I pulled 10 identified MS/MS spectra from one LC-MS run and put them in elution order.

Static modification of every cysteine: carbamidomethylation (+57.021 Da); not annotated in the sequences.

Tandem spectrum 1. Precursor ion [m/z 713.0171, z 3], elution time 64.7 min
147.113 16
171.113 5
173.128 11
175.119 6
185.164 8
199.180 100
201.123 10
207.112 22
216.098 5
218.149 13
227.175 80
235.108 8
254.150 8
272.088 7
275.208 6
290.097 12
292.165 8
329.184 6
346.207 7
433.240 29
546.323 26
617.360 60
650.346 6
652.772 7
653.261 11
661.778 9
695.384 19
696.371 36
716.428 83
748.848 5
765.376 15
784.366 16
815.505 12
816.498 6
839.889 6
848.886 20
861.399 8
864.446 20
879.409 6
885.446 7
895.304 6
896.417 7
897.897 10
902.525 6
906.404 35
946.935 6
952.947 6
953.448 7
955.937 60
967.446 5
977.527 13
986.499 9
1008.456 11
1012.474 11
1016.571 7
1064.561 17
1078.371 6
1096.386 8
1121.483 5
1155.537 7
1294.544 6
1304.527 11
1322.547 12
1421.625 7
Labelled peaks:
mz,ion
147.113,y1 +K
218.149,y2 +A
346.207,y3 +Q
433.240,y4 +S
546.323,y5 +L
617.360,y6 +A
716.428,y7 +V
815.505,y8 +V
902.525,y9 +S
1016.571,y10 +N
748.848,y14(2+)
784.366,y15(2+) +A
848.886,y16(2+) +E
906.404,y17(2+) +D
955.937,y18(2+) +V
1012.474,y19(2+) +L
227.175,b2 +LL
1322.547,b12
1421.625,b13 +V
201.123,y2-17
329.184,y3-17
839.889,y16-18(2+)
897.897,y17-17(2+)
946.935,y18-18(2+)
1304.527,b12-18
199.180,a2
1294.544,a12
171.113,int(VA)
216.098,int(SQ)
Best match: LLVDEANNDDNSVVALSQAK and a sodium ion in place of a proton (+21.982 Da), position not fixed by the fragments, probability 0.90
Protein match: vesicle-fusing ATPase (A0A7M7G6V3)
Position in protein: 24-43
Precursor neutral mass: 2136.029 Da

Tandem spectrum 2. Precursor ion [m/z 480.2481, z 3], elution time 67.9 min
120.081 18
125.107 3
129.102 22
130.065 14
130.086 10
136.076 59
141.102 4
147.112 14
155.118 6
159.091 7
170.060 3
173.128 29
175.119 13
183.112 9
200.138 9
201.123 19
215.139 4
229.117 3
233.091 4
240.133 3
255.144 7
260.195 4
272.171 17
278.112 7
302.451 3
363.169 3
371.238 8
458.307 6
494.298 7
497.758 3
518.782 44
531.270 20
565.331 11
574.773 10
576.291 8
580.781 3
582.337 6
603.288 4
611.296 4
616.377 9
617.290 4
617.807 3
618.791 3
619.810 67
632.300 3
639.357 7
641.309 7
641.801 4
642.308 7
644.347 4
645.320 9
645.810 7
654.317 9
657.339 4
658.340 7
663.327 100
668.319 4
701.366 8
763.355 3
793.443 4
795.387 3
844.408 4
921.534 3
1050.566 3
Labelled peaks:
mz,ion
175.119,y1 +R
272.171,y2 +P
371.238,y3 +V
531.270,y4 +C
644.347,y5 +I
576.291,y10(2+)
619.810,y11(2+) +S
663.327,y12(2+) +S
201.123,b2 +LS
795.387,b8
255.144,y2-17
611.296,y11-17(2+)
654.317,y12-18(2+)
183.112,b2-18
173.128,a2
215.139,int(LT)
Best match: LSSDGVLTICVPR + a sodium ion in place of a proton (+21.982 Da) (site open), probability 0.90
Protein match: SHSP domain-containing protein (100118132, A0A7M7G6A0)
Position in protein: 158-170
Precursor neutral mass: 1437.722 Da

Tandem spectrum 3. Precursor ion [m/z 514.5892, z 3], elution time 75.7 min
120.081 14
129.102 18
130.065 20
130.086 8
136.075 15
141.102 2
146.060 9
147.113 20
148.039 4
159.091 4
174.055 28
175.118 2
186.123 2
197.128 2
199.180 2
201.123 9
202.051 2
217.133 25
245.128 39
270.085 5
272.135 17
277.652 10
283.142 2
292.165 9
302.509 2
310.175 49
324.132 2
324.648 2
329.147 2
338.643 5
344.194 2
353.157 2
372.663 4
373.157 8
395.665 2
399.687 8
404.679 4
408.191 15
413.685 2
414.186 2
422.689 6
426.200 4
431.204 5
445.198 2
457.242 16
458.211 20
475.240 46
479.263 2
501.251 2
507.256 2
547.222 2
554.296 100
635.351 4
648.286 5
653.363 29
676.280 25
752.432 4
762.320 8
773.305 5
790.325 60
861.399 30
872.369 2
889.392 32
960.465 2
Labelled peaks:
mz,ion
147.113,y1 +K
310.175,y2 +Y
457.242,y3 +F
554.296,y4 +P
277.652,y4(2+)
653.363,y5 +V
752.432,y6 +V
272.135,b2 +RD
458.211,b3 +W
676.280,b4 +W(+31.99)
338.643,b4(2+)
790.325,b5 +N
395.665,b5(2+)
889.392,b6 +V
445.198,b6(2+)
129.102,y1-18
130.086,y1-17
292.165,y2-18
773.305,b5-17
872.369,b6-17
648.286,a4
861.399,a6
197.128,int(VP)
217.133,int(PF-28)
245.128,int(PF)
344.194,int(VPF)
408.191,int(PFY)
507.256,int(VPFY)
120.081,imm F
136.075,imm Y
159.091,imm W
Best match: RDWW(+31.99)NVVPFYK, probability 0.90
Monoisotopic mass: 1540.7463 Da
Share of listed intensity explained: 74%
Precursor neutral mass: 1540.746 Da
Order not fixed by the main ion series: R1-D2

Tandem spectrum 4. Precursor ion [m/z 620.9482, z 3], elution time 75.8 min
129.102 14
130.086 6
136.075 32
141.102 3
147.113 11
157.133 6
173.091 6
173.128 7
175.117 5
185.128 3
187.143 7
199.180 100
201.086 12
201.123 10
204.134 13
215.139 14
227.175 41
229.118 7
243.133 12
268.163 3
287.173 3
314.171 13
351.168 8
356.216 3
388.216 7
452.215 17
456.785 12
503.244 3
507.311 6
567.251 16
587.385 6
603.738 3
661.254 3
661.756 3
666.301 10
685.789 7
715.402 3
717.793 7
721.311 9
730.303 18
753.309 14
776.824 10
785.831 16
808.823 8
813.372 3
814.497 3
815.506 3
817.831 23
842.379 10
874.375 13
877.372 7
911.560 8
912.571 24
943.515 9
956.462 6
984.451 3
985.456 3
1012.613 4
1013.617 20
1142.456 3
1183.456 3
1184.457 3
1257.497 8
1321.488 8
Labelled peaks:
mz,ion
147.113,y1 +K
204.134,y2 +G
351.168,y3 +M(+15.99)
452.215,y4 +T
567.251,y5 +D
730.303,y6 +Y
877.372,y7 +F
1321.488,y11
661.254,y11(2+)
717.793,y12(2+) +I
753.309,y13(2+) +A
817.831,y14(2+) +E
874.375,y15(2+) +L
227.175,b2 +IL
356.216,b3 +E
984.451,b9
129.102,y1-18
130.086,y1-17
388.216,y4-64
503.244,y5-64
666.301,y6-64
813.372,y7-64
1257.497,y11-64
721.311,y13-64(2+)
785.831,y14-64(2+)
808.823,y14-18(2+)
842.379,y15-64(2+)
199.180,a2
956.462,a9
157.133,int(AI-28)
173.091,int(EA-28)
185.128,int(AI)
201.086,int(EA)
215.139,int(LE-28)
243.133,int(LE)
314.171,int(LEA)
136.075,imm Y
661.756,y11(2+) isotope
985.456,b9 isotope
Best match: ILEAIDSGYFYDTM(+15.99)GK plus a sodium ion in place of a proton (+21.982 Da), site not determined, probability 0.90
Precursor neutral mass: 1859.823 Da

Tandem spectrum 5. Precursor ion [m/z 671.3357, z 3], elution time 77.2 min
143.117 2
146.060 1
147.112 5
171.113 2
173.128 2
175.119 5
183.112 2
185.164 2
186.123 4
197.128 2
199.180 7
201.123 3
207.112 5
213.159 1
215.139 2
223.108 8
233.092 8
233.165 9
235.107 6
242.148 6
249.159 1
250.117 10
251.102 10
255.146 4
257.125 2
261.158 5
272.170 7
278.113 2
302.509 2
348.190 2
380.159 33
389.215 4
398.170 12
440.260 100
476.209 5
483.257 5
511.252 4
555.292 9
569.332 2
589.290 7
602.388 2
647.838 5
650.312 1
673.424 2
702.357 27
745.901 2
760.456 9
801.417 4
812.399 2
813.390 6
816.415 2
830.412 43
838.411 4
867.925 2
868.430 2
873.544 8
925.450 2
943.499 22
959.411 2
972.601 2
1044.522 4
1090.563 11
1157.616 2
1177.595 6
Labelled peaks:
mz,ion
175.119,y1 +R
476.209,y4 +GED
589.290,y5 +L
816.415,y7 +NI
1044.522,y9 +DI
1157.616,y10 +I
647.838,y11(2+) +H
745.901,y13(2+) +PV
867.925,y15(2+) +DE
278.113,b2 +NY
801.417,y14-18(2+)
250.117,a2
868.430,y15(2+) isotope
Best match: NYDEPVHIDINILGEDR, probability 0.85
Monoisotopic mass: 2010.9647 Da
Share of listed intensity explained: 11%
Protein match: NADH dehydrogenase [ubiquinone] 1 beta subcomplex subunit 8, mitochondrial (A0A7M6UDB8)
Position in protein: 98-114
Precursor neutral mass: 2010.985 Da
Order not fixed by the main ion series: N1-Y2, D3-E4, P5-V6, D9-I10, N11-I12, G14-D16

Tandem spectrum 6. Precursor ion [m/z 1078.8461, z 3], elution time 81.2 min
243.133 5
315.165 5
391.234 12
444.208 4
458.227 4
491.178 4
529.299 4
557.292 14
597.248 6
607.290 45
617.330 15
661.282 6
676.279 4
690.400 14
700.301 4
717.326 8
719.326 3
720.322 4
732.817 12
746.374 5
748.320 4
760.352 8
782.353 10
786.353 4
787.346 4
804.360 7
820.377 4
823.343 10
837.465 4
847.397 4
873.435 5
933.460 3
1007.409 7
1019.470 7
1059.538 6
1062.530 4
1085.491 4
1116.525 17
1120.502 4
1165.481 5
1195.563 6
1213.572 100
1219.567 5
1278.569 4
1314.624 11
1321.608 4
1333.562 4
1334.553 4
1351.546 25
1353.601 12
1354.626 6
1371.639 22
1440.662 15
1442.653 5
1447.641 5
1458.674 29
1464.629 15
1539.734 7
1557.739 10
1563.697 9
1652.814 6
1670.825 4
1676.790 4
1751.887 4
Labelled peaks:
mz,ion
391.234,y3 +PFK
617.330,y5 +PE
746.374,y6 +E
1019.470,y9 +GSE
1116.525,y10 +P
1213.572,y11 +P
607.290,y11(2+)
1314.624,y12 +T
1371.639,y13 +G
1458.674,y14 +S
1557.739,y15 +V
1670.825,y16 +L
243.133,b2 +IE
458.227,b4 +TN
557.292,b5 +V
717.326,b6 +C
804.360,b7 +S
1351.546,b12
1464.629,b13 +I
1563.697,b14 +V
1676.790,b15 +L
1195.563,y11-18
1354.626,y13-17
1440.662,y14-18
1539.734,y15-18
1652.814,y16-18
1751.887,y17-18
700.301,b6-17
786.353,b7-18
529.299,a5
315.165,int(TNV)
444.208,int(ETNV)
491.178,int(PDYD)
597.248,int(PPGSEE)
661.282,int(PDYDGI)
Best match: IETNVCSPDYDGIVLVSGTPPGSEEPEPFK picked at isotope +1, probability 0.99
Monoisotopic mass: 3232.5122 Da
Share of listed intensity explained: 73%
Precursor neutral mass: 3233.516 Da (M+1 peak)
Order not fixed by the main ion series: I1-E2, T3-N4, P8-G12, G22-E24, P26-E27, P28-K30

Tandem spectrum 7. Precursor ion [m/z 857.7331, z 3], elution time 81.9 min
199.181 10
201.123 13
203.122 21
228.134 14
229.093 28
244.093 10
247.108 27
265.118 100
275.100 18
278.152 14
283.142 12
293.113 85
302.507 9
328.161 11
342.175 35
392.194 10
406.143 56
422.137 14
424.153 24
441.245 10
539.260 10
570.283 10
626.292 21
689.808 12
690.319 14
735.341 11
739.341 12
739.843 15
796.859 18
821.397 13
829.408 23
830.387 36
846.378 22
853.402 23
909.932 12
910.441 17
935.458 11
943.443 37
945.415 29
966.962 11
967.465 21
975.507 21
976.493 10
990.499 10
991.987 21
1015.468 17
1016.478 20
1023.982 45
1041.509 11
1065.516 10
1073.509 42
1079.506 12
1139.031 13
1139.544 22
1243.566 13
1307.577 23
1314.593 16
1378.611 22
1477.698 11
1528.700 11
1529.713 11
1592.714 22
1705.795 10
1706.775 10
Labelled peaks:
mz,ion
278.152,y2 +MK
392.194,y3 +N
539.260,y4 +F
626.292,y5 +S
830.387,y7 +GF
945.415,y8 +D
1073.509,y9 +K
1307.577,y11 +SM(+15.99)
1378.611,y12 +A
689.808,y12(2+)
1477.698,y13 +V
739.341,y13(2+)
1592.714,y14 +D
796.859,y14(2+)
1705.795,y15 +I
853.402,y15(2+)
909.932,y16(2+) +L
966.962,y17(2+) +N
1023.982,y18(2+) +N
1139.031,y20(2+) +MV
293.113,b2 +EY
424.153,b3 +M
1528.700,y14-64
821.397,y15-64(2+)
991.987,y18-64(2+)
1015.468,y18-17(2+)
275.100,b2-18
406.143,b3-18
846.378,b7-18
265.118,a2
228.134,int(NL)
229.093,int(NN)
328.161,int(VNN)
342.175,int(NNL)
441.245,int(VNNL)
739.843,y13(2+) isotope
910.441,y16(2+) isotope
967.465,y17(2+) isotope
1529.713,y14-64 isotope
Best match: EYMVNNLIDVASM(+15.99)KDGFSFNMK picked at isotope +2, probability 0.99
Monoisotopic mass: 2568.1699 Da
Share of listed intensity explained: 71%
Protein match: Uncharacterized protein (A0A7M7TCF4)
Position in protein: 487-508
Precursor neutral mass: 2570.177 Da (M+2 peak)
Order not fixed by the main ion series: E1-Y2, S12-M13, G16-F17, M21-K22

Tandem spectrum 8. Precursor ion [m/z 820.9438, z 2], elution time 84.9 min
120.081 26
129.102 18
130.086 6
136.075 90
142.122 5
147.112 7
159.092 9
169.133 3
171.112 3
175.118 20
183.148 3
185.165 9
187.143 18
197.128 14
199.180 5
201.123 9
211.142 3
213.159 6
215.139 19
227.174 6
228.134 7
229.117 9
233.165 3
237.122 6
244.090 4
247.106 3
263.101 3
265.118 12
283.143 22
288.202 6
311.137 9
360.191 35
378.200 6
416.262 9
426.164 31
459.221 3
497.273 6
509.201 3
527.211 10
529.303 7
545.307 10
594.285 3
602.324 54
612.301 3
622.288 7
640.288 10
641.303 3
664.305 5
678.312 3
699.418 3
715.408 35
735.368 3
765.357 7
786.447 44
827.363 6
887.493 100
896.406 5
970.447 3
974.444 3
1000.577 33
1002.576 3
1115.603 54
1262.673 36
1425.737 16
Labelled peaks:
mz,ion
175.118,y1 +R
288.202,y2 +L
416.262,y3 +Q
545.307,y4 +E
602.324,y5 +G
715.408,y6 +L
786.447,y7 +A
887.493,y8 +T
1000.577,y9 +I
1115.603,y10 +D
1262.673,y11 +F
1425.737,y12 +Y
215.139,b2 +LT
378.200,b3 +Y
197.128,b2-18
360.191,b3-18
622.288,b5-18
735.368,b6-18
187.143,a2
171.112,int(LG)
201.123,int(DI-28)
229.117,int(DI)
237.122,int(TY-28)
247.106,int(TY-18)
263.101,int(FD)
265.118,int(TY)
283.143,int(YF-28)
311.137,int(YF)
426.164,int(YFD)
527.211,int(TYFD)
120.081,imm F
136.075,imm Y
Best match: LTYFDITALGEQLR picked at isotope +1, probability 0.99
Monoisotopic mass: 1638.8617 Da
Share of listed intensity explained: 82%
Protein match: glutathione transferase (A0A7M6UVH5)
Position in protein: 6-19
Precursor neutral mass: 1639.873 Da (M+1 peak)
Order not fixed by the main ion series: L1-T2

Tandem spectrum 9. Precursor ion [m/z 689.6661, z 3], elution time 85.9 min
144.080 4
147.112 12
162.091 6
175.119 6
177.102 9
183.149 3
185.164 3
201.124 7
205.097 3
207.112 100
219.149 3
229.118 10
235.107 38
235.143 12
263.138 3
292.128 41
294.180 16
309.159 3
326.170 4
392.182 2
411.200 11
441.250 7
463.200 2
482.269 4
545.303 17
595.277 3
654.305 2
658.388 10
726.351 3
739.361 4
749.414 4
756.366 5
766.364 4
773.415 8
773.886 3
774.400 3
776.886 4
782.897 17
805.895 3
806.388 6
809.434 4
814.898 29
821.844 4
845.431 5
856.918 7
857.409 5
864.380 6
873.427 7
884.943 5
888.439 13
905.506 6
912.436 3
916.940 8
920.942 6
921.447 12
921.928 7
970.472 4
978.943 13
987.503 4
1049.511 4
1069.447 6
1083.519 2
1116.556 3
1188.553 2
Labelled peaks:
mz,ion
147.112,y1 +K
294.180,y2 +F
441.250,y3 +F
756.366,y5 +PW(+31.99)
766.364,y11(2+)
814.898,y12(2+) +P
888.439,y13(2+) +F
916.940,y14(2+) +G
235.107,b2 +SF
292.128,b3 +G
1083.519,y8-64
782.897,y12-64(2+)
805.895,y12-18(2+)
806.388,y12-17(2+)
884.943,y14-64(2+)
207.112,a2
177.102,int(FG-28)
201.124,int(LD-28)
205.097,int(FG)
229.118,int(LD)
326.170,int(PLD)
482.269,int(PLDR)
Best match: SFGFPLDRPM(+15.99)FPW(+31.99)FFK, probability 0.85
Monoisotopic mass: 2065.9760 Da
Share of listed intensity explained: 60%
Precursor neutral mass: 2065.976 Da
Order not fixed by the main ion series: S1-F2, L6-F11, P12-W13

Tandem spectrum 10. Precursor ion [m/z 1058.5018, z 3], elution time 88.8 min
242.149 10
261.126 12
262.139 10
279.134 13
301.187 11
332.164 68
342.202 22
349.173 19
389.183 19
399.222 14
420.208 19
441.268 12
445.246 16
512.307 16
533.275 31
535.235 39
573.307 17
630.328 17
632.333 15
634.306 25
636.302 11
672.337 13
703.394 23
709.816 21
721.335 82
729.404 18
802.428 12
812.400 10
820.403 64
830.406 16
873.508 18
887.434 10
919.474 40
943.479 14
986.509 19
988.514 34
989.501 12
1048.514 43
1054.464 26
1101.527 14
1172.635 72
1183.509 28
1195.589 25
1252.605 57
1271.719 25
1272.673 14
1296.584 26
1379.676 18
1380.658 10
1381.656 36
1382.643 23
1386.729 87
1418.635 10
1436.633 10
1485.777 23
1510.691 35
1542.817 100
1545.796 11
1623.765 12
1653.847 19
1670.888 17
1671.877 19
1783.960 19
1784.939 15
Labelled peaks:
mz,ion
262.139,y2 +DK
349.173,y3 +S
420.208,y4 +A
535.235,y5 +D
634.306,y6 +V
721.335,y7 +S
820.403,y8 +V
919.474,y9 +V
1048.514,y10 +E
1195.589,y11 +F
1252.605,y12 +G
1381.656,y13 +E
1510.691,y14 +E
1623.765,y15 +L
812.400,y15(2+)
342.202,b3 +ILD
441.268,b4 +V
512.307,b5 +A
672.337,b6 +C
830.406,b8 +GT
887.434,b9 +G
986.509,b10 +V
1101.527,b11 +D
1436.633,b14 +STM(+15.99)
1418.635,b14-18
261.126,int(M(+15.99)L)
399.222,int(LDVA)
Best match: ILDVACGTGVDSTM(+15.99)LLEEGFEVVSVDASDK picked at isotope +1, probability 0.99
Monoisotopic mass: 3171.4839 Da
Share of listed intensity explained: 42%
Precursor neutral mass: 3172.484 Da (M+1 peak)
Order not fixed by the main ion series: I1-D3, G7-T8, S12-M14, D29-K30

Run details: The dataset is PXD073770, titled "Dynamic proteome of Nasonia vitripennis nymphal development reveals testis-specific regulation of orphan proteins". Species of origin: Nasonia vitripennis. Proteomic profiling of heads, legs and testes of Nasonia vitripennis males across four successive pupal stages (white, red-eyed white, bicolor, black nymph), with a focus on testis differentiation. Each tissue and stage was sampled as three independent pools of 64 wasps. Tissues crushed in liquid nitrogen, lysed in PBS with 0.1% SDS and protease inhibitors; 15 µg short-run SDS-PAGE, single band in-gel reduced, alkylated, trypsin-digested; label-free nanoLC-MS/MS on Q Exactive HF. Enzymatic digestion was performed using trypsin. Acquired on Q Exactive HF.